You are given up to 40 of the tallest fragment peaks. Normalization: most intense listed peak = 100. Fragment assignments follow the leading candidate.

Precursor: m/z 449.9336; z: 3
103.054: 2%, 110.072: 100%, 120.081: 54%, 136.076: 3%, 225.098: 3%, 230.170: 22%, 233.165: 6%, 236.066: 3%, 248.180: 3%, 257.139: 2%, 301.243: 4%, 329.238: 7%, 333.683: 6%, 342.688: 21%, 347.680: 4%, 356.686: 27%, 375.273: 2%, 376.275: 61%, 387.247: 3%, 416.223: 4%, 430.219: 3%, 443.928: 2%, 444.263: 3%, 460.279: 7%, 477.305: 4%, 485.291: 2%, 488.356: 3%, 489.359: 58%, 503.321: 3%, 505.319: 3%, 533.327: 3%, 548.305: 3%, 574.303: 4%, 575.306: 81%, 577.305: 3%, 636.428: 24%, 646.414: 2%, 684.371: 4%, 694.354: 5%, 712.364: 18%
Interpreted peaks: 376.275 -> y(1) | 489.359 -> y(2) | 636.428 -> y(3) | 387.247 -> y(4)²⁺ | 329.238 -> b(1) | 460.279 -> b(2) | 575.306 -> b(3) | 712.364 -> b(4) | 356.686 -> b(4)²⁺ | 430.219 -> b(5)²⁺ | 694.354 -> b(4)-H2O | 347.680 -> b(4)-H2O²⁺ | 301.243 -> a(1) | 684.371 -> a(4) | 443.928 -> parent-H2O³⁺ | 110.072 -> imm(H) | 120.081 -> imm(F) | 230.170 -> tag ion | 444.263 -> parent-H2O³⁺ isotope
Best match: (+229.16)-VMDHFIK(+229.16) [0.99]
Mods: a TMT 6/10/11-plex tag on the N-terminus and a TMT 6/10/11-plex tag on K7; Calculated mass: 1346.7786 Da; Explained intensity: 85%; Precursor neutral mass: 1346.779 Da

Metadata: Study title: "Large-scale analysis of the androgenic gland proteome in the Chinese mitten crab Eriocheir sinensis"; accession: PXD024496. The sample is from Eriocheir sinensis. Sample conditions: material: androgenic gland. Proteolytic enzyme: trypsin. Fragmentation: HCD; instrument: Q Exactive HF.